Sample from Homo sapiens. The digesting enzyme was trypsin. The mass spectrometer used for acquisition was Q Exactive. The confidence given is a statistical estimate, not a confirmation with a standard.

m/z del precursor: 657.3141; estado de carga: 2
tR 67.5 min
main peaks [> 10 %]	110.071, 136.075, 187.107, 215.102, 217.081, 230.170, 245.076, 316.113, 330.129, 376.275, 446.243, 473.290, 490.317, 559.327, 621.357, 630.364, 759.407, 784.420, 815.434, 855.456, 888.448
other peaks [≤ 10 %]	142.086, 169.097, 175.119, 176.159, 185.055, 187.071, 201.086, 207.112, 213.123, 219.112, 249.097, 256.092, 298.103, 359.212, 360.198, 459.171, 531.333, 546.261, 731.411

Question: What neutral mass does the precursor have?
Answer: Take the m/z, subtract 1.00728, multiply what remains by 2, and you get 1312.614 Da.

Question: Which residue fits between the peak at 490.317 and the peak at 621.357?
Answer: The match is methionine (M): gap 131.040, residue mass 131.040.

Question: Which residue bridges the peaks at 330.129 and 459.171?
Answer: Between the peaks lies a gap of 129.042, matching glutamate (E), for which the residue mass is 129.043.

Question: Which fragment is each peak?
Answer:
376.275 → y1 +K[TMT6plex]
490.317 → y2 +N
621.357 → y3 +M
784.420 → y4 +Y
855.456 → y5 +A
215.102 → b2 +DV
330.129 → b3 +D
459.171 → b4 +E
473.290 → y2-NH3
187.107 → a2
201.086 → EA internal
217.081 → DE-CO internal
245.076 → DE internal
298.103 → DEA-H2O internal
316.113 → DEA internal
136.075 → immonium Y
230.170 → whole tag

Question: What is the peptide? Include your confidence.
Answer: DVDEAYMNK[TMT6plex] - 99%

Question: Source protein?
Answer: Keratin, type II cytoskeletal 8 (KRT8, P05787), residues 199 to 207.

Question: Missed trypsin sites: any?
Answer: Missed sites: 0.

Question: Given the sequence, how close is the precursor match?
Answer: Against the calculated m/z of 657.3159, the error is -2.7 ppm.

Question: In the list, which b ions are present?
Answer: b2, b3 and b4.